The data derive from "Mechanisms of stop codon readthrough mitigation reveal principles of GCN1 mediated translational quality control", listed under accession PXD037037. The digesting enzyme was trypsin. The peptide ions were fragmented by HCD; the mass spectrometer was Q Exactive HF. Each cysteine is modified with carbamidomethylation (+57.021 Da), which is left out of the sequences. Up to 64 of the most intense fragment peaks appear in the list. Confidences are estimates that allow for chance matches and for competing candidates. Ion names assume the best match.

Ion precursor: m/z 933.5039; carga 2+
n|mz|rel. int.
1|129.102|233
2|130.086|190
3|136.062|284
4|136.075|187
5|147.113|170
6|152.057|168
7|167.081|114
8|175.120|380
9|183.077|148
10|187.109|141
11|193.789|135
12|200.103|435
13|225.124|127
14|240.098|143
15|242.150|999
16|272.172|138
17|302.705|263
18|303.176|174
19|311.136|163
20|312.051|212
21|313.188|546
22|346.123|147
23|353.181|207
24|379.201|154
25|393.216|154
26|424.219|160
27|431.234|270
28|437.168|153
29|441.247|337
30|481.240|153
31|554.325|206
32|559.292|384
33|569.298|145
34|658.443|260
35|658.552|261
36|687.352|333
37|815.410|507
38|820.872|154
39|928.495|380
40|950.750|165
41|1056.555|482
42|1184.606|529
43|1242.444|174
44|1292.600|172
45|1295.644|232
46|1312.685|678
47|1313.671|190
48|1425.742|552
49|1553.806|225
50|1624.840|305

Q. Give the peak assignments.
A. [(242.150, "b2"), (1312.685, "y10"), (1425.742, "y11"), (313.188, "b3"), (1184.606, "y9"), (815.410, "y6"), (1056.555, "y8"), (200.103, "int(QA)"), (559.292, "y4"), (175.120, "y1"), (928.495, "y7"), (441.247, "b4"), (687.352, "y5"), (1624.840, "y13"), (431.234, "y3"), (1295.644, "y10-NH3"), (1553.806, "y12"), (554.325, "b5"), (303.176, "y2"), (424.219, "b4-NH3"), (225.124, "b2-NH3")]

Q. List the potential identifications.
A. IQAQIQQQIQQQQQR
Reliability: near certain

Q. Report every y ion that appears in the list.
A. y1, y2, y3, y4, y5, y6, y7, y8, y9, y10, y11, y12 and y13.

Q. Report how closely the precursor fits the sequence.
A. Expected m/z 933.5007; deviation +3.5 ppm.